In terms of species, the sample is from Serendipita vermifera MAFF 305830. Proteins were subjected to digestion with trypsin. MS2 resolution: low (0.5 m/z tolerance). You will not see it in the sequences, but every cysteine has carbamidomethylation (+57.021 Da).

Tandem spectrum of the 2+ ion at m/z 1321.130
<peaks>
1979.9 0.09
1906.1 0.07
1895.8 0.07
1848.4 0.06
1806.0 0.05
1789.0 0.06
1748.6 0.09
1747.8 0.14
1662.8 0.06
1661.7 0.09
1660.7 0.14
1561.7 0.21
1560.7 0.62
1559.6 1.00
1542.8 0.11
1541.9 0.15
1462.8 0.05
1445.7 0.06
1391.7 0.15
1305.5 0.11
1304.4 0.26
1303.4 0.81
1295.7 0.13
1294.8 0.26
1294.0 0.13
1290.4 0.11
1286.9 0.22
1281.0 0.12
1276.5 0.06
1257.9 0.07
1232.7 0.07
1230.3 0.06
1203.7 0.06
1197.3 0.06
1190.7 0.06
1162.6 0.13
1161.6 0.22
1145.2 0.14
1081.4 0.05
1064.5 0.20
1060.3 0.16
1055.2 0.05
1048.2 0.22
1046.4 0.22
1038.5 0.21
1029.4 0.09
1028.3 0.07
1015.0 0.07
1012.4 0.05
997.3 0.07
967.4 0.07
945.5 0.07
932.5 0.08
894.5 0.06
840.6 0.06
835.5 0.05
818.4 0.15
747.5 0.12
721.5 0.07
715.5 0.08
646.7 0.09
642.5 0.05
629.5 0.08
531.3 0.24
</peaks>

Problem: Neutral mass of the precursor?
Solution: Result 2640.245 Da; calc: (m/z − 1.00728) × 2.

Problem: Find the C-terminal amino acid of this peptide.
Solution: R (arginine).

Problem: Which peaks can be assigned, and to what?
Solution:
531.3 y5+
747.5 y7+
818.4 y8+
932.5 y9+
1060.3 y10+
1161.6 y11+
1290.4 y12+
1391.7 y13+
1559.6 y15+
1660.7 y16+
1747.8 y17+
1197.3 y24++
894.5 b9+
1445.7 y14-NH3+
1038.5 y21-H2O++
1064.5 b11-H2O+
1232.7 b13-H2O+
1162.6 y11+ iso1
1560.7 y15+ iso1
1661.7 y16+ iso1
1748.6 y17+ iso1

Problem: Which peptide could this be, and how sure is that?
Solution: FTIADSTGTSTPATETQNATDGTVVR, 0.99